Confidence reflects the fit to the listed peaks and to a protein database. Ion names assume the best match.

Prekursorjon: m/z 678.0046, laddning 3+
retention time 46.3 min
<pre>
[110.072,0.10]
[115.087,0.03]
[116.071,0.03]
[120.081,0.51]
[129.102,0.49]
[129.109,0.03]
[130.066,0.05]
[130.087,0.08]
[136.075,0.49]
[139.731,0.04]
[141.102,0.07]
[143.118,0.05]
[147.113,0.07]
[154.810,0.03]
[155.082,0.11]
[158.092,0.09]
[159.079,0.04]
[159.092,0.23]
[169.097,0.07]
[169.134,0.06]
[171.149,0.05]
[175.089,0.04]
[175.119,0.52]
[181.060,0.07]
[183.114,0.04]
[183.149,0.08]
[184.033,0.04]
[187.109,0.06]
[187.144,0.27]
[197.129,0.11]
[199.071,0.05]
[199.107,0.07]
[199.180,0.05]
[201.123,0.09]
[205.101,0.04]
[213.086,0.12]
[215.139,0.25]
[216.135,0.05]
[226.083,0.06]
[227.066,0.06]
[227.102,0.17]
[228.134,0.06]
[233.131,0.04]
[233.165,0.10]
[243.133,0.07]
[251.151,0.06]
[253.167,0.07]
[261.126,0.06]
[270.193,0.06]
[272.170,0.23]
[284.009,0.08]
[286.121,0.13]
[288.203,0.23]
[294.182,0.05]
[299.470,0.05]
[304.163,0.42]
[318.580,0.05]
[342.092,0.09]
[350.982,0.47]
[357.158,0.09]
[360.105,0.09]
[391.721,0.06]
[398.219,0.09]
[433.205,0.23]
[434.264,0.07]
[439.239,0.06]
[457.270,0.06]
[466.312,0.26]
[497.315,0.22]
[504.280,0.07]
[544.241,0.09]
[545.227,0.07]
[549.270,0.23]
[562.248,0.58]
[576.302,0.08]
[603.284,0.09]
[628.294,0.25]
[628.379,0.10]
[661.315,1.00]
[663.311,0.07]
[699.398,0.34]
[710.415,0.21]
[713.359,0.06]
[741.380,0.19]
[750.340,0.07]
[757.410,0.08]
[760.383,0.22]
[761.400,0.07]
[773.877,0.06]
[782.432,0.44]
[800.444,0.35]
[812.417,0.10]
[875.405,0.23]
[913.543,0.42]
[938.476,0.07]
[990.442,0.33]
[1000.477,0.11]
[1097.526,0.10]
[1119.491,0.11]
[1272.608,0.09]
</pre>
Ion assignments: 175.119 -> y1 +R; 304.163 -> y2 +E; 433.205 -> y3 +E; 562.248 -> y4 +E; 661.315 -> y5 +V; 760.383 -> y6 +V; 875.405 -> y7 +D; 990.442 -> y8 +D; 1119.491 -> y9 +E; 270.193 -> b2 +LR; 497.315 -> b4 +VQ; 699.398 -> b6 +MA; 800.444 -> b7 +T; 913.543 -> b8 +L; 457.270 -> b8++; 1272.608 -> b11 +EDD; 158.092 -> y1-NH3; 544.241 -> y4-H2O; 545.227 -> y4-NH3; 253.167 -> b2-NH3; 782.432 -> b7-H2O; 391.721 -> b7-H2O++; 628.294 -> b11-NH3++; 187.144 -> TL-CO internal; 197.129 -> TL-H2O internal; 215.139 -> TL internal; 228.134 -> VQ internal; 243.133 -> LE internal; 342.092 -> EDD-H2O internal; 360.105 -> EDD internal
Proposed peptide: LRVQMATLEDDVVEEER - 99%
Modifications: none; Chemical formula: C84H142N24O32S; Taxon: Homo sapiens; Observed mass: 2030.992 Da; Residues the ladder does not order: L1-R2, V3-Q4, M5-A6

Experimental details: The sample was prepared from Homo sapiens. The digesting enzyme was trypsin. Ions fragmented via HCD.